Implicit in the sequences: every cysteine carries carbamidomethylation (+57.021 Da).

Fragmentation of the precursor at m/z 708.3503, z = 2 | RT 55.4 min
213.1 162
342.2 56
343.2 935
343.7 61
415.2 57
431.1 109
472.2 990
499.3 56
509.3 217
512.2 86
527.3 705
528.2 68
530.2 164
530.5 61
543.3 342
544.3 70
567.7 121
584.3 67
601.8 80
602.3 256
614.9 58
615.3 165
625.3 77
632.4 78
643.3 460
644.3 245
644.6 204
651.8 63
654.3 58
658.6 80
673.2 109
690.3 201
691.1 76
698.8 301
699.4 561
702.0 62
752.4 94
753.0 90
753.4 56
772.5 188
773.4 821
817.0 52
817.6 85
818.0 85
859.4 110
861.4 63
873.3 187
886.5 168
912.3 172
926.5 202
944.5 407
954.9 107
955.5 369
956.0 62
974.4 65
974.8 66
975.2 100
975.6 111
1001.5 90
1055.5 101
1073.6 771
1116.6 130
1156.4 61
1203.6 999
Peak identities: 1203.6: y11, 472.2: y4, 343.2: y3, 773.4: y7, 1073.6: b10, 699.4: precursor-H2O^2, 643.3: b6, 944.5: b9, 543.3: y5, 602.3: y11^2, 926.5: b9-H2O, 772.5: b7, 873.3: b8, 886.5: y8, 615.3: a6, 530.2: b5, 213.1: b2, 1116.6: y10, 1055.5: b10-H2O, 1001.5: y9, 512.2: b5-H2O, 625.3: b6-H2O, 544.3: y5 M+1, 651.8: y12^2, 415.2: b4
Putative IDs:
  LVSDDIETAEPAR (confidence 0.99)
PTMs: none
Chemical formula: C59H98N16O24
Matched intensity: 64%
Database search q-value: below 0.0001
Observed mass: 1414.686 Da
Order taken from the database: P11-R13

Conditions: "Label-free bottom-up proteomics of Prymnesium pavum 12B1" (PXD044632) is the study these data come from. Organism(s): Prymnesium parvum. Protein digestion was performed with trypsin. Recorded with CID fragmentation (instrument: Orbitrap Fusion). Low-resolution MS/MS; allow 0.5 m/z on fragment masses.